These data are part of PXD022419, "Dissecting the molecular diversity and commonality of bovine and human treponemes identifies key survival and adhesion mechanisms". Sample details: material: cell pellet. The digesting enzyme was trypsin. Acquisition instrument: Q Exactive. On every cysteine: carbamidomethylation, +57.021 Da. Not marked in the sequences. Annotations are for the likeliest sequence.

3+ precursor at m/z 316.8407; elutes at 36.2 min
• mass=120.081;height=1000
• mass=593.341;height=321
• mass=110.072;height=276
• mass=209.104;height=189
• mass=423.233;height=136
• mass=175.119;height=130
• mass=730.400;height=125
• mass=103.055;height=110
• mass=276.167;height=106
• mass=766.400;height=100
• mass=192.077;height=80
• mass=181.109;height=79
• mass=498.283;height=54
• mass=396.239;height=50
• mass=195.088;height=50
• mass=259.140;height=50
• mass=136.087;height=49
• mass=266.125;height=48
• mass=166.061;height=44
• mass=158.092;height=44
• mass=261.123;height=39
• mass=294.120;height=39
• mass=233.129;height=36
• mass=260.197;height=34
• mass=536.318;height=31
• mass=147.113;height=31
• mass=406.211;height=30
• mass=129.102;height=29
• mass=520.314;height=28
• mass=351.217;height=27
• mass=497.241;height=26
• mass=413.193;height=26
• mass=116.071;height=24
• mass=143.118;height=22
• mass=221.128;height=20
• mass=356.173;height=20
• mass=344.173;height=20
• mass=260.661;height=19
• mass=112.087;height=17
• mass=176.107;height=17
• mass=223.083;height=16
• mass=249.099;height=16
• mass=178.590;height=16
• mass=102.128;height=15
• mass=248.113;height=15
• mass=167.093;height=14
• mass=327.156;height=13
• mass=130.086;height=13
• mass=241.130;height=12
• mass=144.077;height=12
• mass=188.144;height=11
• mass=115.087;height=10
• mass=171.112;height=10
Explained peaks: 120.081 imm. F, 593.341 y(5), 110.072 imm. H, 209.104 internal AH, 423.233 y(3), 175.119 y(1), 730.400 y(6), 276.167 y(2), 181.109 internal AH-28, 195.088 internal HG, 259.140 y(2)-17, 266.125 internal AHG, 158.092 y(1)-17, 536.318 y(4), 406.211 y(3)-17, 413.193 b(4), 143.118 internal GI-28, 356.173 b(3), 112.087 imm. R-17, 178.590 b(3)^2, 167.093 internal HG-28, 171.112 internal GI
Suggested sequence: FAHGIFTR, very strong, 99%
Modified residues: none
Calculated mass: 947.4977 Da
Mass error: +2.7 ppm
Bond coverage: 6 of 7
From protein: 3-hydroxybutyryl-CoA dehydratase (crt, A0A0B7GTK2)
Protein positions: 83-90